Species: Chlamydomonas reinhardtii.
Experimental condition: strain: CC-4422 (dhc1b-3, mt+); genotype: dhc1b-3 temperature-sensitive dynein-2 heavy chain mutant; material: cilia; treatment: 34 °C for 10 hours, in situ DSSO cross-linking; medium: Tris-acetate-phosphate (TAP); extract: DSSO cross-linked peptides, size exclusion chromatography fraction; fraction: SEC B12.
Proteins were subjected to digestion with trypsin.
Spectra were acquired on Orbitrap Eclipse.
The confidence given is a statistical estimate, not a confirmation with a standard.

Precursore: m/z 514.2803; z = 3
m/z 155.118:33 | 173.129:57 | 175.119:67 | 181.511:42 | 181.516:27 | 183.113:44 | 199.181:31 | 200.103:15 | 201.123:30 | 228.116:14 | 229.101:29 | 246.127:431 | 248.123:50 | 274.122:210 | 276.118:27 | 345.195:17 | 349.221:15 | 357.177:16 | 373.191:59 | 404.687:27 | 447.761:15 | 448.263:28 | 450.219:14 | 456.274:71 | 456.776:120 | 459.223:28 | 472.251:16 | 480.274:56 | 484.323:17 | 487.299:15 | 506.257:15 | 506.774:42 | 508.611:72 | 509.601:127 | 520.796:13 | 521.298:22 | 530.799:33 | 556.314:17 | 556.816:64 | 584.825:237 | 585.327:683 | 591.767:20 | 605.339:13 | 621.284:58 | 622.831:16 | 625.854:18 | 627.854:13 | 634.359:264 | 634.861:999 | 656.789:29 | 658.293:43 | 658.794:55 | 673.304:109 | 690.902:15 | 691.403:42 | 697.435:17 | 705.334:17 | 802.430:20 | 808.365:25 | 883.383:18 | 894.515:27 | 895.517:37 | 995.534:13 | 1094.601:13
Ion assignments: y1 +R 175.119, y4 +PLV 484.323, y8^2 456.274, y9^2 +E 520.796, y10^2 +A 556.314, y11^2 +G 584.825, y12^2 +V 634.359, y13^2 +L 690.902, b2 +C(+57.02)L 274.122, b3 +V 373.191, y8-NH3 894.515, y8-NH3^2 447.761, y10-NH3 1094.601, a2 246.127, a3 345.195, internal VGAE 357.177
Call: C(+57.02)LVGAEPSSRPLVR, very high
Mods: carbamidomethylation on C1
Molecular formula: C65H113N21O20S
Mass error: -0.0 ppm
Intensity explained: 31%
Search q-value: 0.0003
Observed mass: 1539.819 Da
Order taken from the database: P7-R10, P11-V13